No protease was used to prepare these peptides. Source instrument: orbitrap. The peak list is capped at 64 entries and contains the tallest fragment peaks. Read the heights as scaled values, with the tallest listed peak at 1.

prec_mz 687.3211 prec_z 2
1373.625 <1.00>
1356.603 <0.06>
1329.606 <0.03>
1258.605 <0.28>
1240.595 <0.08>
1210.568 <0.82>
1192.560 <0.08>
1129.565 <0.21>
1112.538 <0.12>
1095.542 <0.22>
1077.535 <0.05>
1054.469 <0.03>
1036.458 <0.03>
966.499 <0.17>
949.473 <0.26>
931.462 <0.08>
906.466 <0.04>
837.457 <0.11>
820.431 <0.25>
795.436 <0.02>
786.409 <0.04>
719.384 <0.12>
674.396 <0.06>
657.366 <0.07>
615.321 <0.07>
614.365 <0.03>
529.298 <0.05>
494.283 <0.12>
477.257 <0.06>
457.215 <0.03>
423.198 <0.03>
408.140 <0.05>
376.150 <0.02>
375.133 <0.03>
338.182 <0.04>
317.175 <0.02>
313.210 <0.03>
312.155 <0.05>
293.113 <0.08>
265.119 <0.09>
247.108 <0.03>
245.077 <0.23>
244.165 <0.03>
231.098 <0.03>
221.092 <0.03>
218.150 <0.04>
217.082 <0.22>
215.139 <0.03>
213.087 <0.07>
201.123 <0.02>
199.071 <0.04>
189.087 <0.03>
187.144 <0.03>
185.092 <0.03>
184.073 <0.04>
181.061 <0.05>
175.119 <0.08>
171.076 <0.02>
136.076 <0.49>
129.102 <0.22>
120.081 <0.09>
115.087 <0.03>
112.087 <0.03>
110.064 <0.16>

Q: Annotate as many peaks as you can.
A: 338.182 y(2), 494.283 y(3), 837.457 y(6), 966.499 y(7), 1129.565 y(8), 1258.605 y(9), 245.077 b(2), 408.140 b(3), 1036.458 b(8), 1192.560 b(9), 477.257 y(3)-17, 719.384 y(5)-17, 820.431 y(6)-17, 949.473 y(7)-17, 1112.538 y(8)-17, 1240.595 y(9)-18, 217.082 a(2), 1373.625 parent, 187.144 int(TL-28), 213.087 int(ET-18), 215.139 int(TL), 231.098 int(ET), 265.119 int(EY-28), 293.113 int(EY), 313.210 int(RR), 112.087 immonium R-17, 136.076 immonium Y

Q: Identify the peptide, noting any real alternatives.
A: DEYETLERRY [0.99]

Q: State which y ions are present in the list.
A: y2, y3, y6, y7, y8 and y9.

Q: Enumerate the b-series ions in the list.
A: b2, b3, b8 and b9.

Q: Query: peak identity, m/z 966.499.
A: Assignment for m/z 966.499: y(7), i.e. the last 7 residues (ETLERRY), charge 1+.